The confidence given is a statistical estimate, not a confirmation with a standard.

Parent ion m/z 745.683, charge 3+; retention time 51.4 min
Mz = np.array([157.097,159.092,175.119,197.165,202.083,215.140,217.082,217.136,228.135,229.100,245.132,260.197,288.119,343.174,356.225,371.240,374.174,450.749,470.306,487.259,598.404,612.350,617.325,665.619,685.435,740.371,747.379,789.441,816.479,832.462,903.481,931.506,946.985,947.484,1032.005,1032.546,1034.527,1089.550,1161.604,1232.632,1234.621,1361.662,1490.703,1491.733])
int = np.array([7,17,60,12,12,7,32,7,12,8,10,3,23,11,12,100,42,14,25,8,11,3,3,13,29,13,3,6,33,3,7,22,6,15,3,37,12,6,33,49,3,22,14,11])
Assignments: y3 = 371.240, y1 = 175.119, y11 = 1232.632, y9 = 1032.546, y7 = 816.479, y10 = 1161.604, internal-TD = 217.082, y6 = 685.435, y4 = 470.306, y8 = 931.506, y12 = 1361.662, y13 = 1490.703, internal-GGL = 228.135, internal-SN = 202.083, y5 = 598.404, b2 = 157.097
Shortlist:
1. GVGGLSNC[Carbamidomethyl]EEAETDMSKVPVR [99%]
Chemical formula: C90H151N27O35S2 | Monoisotopic mass: 2234.0307 Da | Share of listed intensity explained: 64% | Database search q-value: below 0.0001 | Observed mass: 2234.027 Da | Residues the ladder does not order: G1-V2, G3-C8, P19-V20

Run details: Sample organism: Arabidopsis thaliana. Sample conditions: strain: Col-0; material: roots; treatment: naphthyl acetic acid; dose: 5 µM; time: 3 days after treatment (17 days growth); medium: 0.3x Murashige and Skoog, 1% sucrose, liquid; extract: anti-GFP co-immunoprecipitation of crosslinked microsomes. Proteolytic enzyme: trypsin. Mass spectrometer: Q Exactive.